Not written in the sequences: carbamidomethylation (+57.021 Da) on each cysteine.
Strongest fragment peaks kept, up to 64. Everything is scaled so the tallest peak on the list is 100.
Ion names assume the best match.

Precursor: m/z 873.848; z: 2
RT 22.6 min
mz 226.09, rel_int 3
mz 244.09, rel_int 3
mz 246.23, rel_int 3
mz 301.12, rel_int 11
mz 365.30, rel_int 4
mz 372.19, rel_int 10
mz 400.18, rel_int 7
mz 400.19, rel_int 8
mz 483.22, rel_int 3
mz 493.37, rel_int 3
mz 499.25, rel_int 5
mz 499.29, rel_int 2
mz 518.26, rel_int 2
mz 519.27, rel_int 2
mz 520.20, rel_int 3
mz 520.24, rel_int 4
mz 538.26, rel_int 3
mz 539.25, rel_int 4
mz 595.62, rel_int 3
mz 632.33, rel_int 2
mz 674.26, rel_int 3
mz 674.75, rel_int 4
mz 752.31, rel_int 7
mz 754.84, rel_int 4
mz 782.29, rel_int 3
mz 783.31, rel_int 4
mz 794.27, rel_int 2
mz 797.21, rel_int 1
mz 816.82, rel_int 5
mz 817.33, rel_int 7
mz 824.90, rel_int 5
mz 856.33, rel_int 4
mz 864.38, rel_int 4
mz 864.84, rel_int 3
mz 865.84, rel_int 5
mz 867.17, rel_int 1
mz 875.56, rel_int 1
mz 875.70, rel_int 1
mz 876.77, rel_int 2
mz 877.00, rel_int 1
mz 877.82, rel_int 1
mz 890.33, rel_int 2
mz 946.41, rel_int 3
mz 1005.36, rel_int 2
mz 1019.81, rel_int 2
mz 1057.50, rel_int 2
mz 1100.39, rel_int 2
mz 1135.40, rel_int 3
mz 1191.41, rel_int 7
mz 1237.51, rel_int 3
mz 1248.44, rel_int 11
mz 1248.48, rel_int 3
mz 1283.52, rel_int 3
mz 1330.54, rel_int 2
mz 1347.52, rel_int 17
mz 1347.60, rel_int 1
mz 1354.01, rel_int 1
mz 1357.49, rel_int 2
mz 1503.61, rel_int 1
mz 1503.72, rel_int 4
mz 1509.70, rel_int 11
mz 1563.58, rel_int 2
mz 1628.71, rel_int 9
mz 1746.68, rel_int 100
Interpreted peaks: {"b2": 244.09, "b3": 301.12, "y3-NH3": 372.19, "b4": 400.19, "b5": 499.25, "y4": 518.26, "b6-H2O": 538.26, "b6-NH3": 539.25, "y11++": 674.26, "y13++": 752.31, "y14++": 816.82, "y14++ M+1": 817.33, "p-H2O++": 864.84, "y6": 890.33, "y7": 1005.36, "b10": 1100.39, "y9": 1191.41, "y10": 1248.44, "y11": 1347.52, "y13": 1503.61, "p": 1746.68}
Sequences that fit:
* NEGVVGGEDY[Phospho]EEVDR: 0.99
Mods: phosphorylation on Y10
Share of listed intensity explained: 62%
Bonds covered: 10 of 14
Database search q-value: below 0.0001
Protein: E3 ubiquitin-protein ligase ZNF598 (ZNF598, Q86UK7)
Protein positions: 297-311
Protein's organism: Homo sapiens
Measured neutral mass: 1745.681 Da

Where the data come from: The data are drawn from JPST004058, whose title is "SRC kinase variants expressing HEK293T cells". The sample originates from Homo sapiens. The sample: strain: HEK293T; material: cell lysate; extract: TiO2 phosphopeptide enrichment. Protease used: trypsin.